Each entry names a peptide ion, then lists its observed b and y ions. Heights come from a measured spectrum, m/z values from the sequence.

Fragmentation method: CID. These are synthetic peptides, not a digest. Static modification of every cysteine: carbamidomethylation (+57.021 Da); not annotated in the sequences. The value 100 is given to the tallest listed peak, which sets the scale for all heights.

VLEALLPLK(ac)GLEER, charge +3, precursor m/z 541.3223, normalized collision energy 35
175.119=2 <y(1)>, 213.160=8 <b(2)>, 217.106=2 <y(3)(2+)>, 273.648=1 <y(4)(2+)>, 302.158=3 <y(5)(2+)>, 304.162=10 <y(2)>
342.202=5 <b(3)>, 387.211=11 <y(6)(2+)>, 413.239=14 <b(4)>, 433.204=14 <y(3)>, 443.753=8 <y(7)(2+)>, 492.280=100 <y(8)(2+)>
510.329=41 <b(9)(2+)>, 526.324=74 <b(5)>, 546.288=2 <y(4)>, 548.822=62 <y(9)(2+)>, 595.381=7 <b(11)(2+)>, 603.310=64 <y(5)>
605.364=8 <y(10)(2+)>, 639.408=44 <b(6)>, 640.882=19 <y(11)(2+)>, 659.903=3 <b(12)(2+)>, 705.404=25 <y(12)(2+)>, 724.424=2 <b(13)(2+)>
736.460=4 <b(7)>, 761.946=2 <y(13)(2+)>, 773.415=12 <y(6)>, 849.544=4 <b(8)>, 886.499=1 <y(7)>, 983.552=5 <y(8)>
1019.650=2 <b(9)>, 1076.671=2 <b(10)>

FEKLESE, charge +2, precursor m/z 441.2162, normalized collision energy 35
148.060=13 <y(1)>, 235.092=26 <y(2)>, 259.652=2 <b(4)(2+)>, 277.118=39 <b(2)>, 324.174=2 <b(5)(2+)>, 364.135=6 <y(3)>
367.682=8 <y(6)(2+)>, 405.213=5 <b(3)>, 477.219=4 <y(4)>, 518.297=6 <b(4)>, 605.314=100 <y(5)>, 647.340=37 <b(5)>
734.357=40 <y(6)>

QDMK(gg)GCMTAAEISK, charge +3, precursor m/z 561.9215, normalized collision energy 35
234.145=6 <y(2)>, 244.093=6 <b(2)>, 274.158=1 <y(5)(2+)>, 309.676=4 <y(6)(2+)>, 337.650=8 <b(5)(2+)>, 347.229=8 <y(3)>
360.200=20 <y(7)(2+)>, 375.133=8 <b(3)>, 417.665=10 <b(6)(2+)>, 425.721=13 <y(8)(2+)>, 476.271=23 <y(4)>, 483.186=17 <b(7)(2+)>
505.736=12 <y(9)(2+)>, 533.709=27 <b(8)(2+)>, 534.247=26 <y(10)(2+)>, 547.309=79 <y(5)>, 604.746=5 <b(10)(2+)>, 617.271=6 <b(4)>
618.346=90 <y(6)>, 655.316=12 <y(11)(2+)>, 669.268=7 <b(11)(2+)>, 674.293=11 <b(5)>, 719.393=100 <y(7)>, 720.836=44 <y(12)(2+)>
725.810=7 <b(12)(2+)>, 769.326=5 <b(13)(2+)>, 778.349=7 <y(13)(2+)>, 834.323=8 <b(6)>, 850.434=31 <y(8)>, 965.364=3 <b(7)>
1067.486=2 <y(10)>

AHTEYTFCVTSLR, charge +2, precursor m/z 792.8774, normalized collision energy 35
310.151=9 <b(3)>, 375.235=9 <y(3)>, 439.194=9 <b(4)>, 476.283=17 <y(4)>, 575.351=9 <y(5)>, 602.257=17 <b(5)>
703.305=13 <b(6)>, 735.382=26 <y(6)>, 757.359=22 <y(12)(2+)>, 850.373=9 <b(7)>, 882.450=39 <y(7)>, 983.498=57 <y(8)>
1010.404=4 <b(8)>, 1109.472=17 <b(9)>, 1146.561=57 <y(9)>, 1210.520=13 <b(10)>, 1275.604=52 <y(10)>, 1376.651=100 <y(11)>
1410.636=4 <b(12)>

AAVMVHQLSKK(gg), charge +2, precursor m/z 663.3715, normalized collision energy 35
242.150=15 <b(3)>, 261.156=30 <y(1)>, 373.190=21 <b(4)>, 389.251=18 <y(2)>, 427.746=18 <y(6)(2+)>, 469.250=3 <b(9)(2+)>
472.259=13 <b(5)>, 476.283=34 <y(3)>, 477.280=14 <y(7)(2+)>, 533.297=4 <b(10)(2+)>, 542.800=27 <y(8)(2+)>, 589.367=34 <y(4)>
592.334=38 <y(9)(2+)>, 609.318=33 <b(6)>, 627.853=10 <y(10)(2+)>, 717.425=20 <y(5)>, 737.376=25 <b(7)>, 850.460=37 <b(8)>
854.484=100 <y(6)>, 937.492=21 <b(9)>, 953.553=27 <y(7)>, 1065.587=39 <b(10)>, 1084.593=16 <y(8)>, 1183.662=2 <y(9)>

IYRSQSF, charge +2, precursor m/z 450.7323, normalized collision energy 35
166.086=65 <y(1)>, 253.118=35 <y(2)>, 277.155=28 <b(2)>, 312.659=10 <y(5)(2+)>, 324.677=3 <b(5)(2+)>, 368.193=55 <b(6)(2+)>
381.177=2 <y(3)>, 394.190=21 <y(6)(2+)>, 433.256=100 <b(3)>, 468.209=5 <y(4)>, 520.288=5 <b(4)>, 624.310=70 <y(5)>
648.346=52 <b(5)>, 735.378=98 <b(6)>, 787.373=19 <y(6)>

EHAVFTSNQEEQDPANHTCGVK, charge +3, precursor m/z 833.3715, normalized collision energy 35
267.109=3 <b(2)>, 338.146=7 <b(3)>, 437.214=4 <b(4)>, 492.240=22 <y(9)(2+)>, 549.753=2 <y(10)(2+)>, 564.281=2 <y(5)>
584.283=3 <b(5)>, 678.304=3 <y(12)(2+)>, 685.330=2 <b(6)>, 700.807=3 <b(12)(2+)>, 701.340=2 <y(6)>, 742.825=3 <y(13)(2+)>
758.321=22 <b(13)(2+)>, 806.855=4 <y(14)(2+)>, 815.383=21 <y(7)>, 863.876=4 <y(15)(2+)>, 886.405=2 <b(8)>, 899.387=2 <b(16)(2+)>
907.392=22 <y(16)(2+)>, 957.916=41 <y(17)(2+)>, 967.917=1 <b(17)(2+)>, 983.473=13 <y(9)>, 1014.464=1 <b(9)>, 1031.450=100 <y(18)(2+)>
1080.984=38 <y(19)(2+)>, 1098.500=4 <y(10)>, 1116.503=58 <y(20)(2+)>, 1176.501=5 <b(21)(2+)>, 1226.558=2 <y(11)>, 1355.601=1 <y(12)>
1515.635=4 <b(13)>

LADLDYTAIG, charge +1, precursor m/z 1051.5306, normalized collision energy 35
528.266=2 <b(5)>, 691.330=5 <b(6)>, 792.377=13 <b(7)>, 863.415=59 <b(8)>, 976.499=100 <b(9)>

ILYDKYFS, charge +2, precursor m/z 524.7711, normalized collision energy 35
227.175=28 <b(2)>, 253.118=2 <y(2)>, 390.239=3 <b(3)>, 411.687=3 <y(6)(2+)>, 468.229=2 <y(7)(2+)>, 472.250=7 <b(7)(2+)>
505.266=1 <b(4)>, 544.277=2 <y(4)>, 659.304=10 <y(5)>, 796.424=4 <b(6)>, 822.367=100 <y(6)>, 935.451=5 <y(7)>
943.492=10 <b(7)>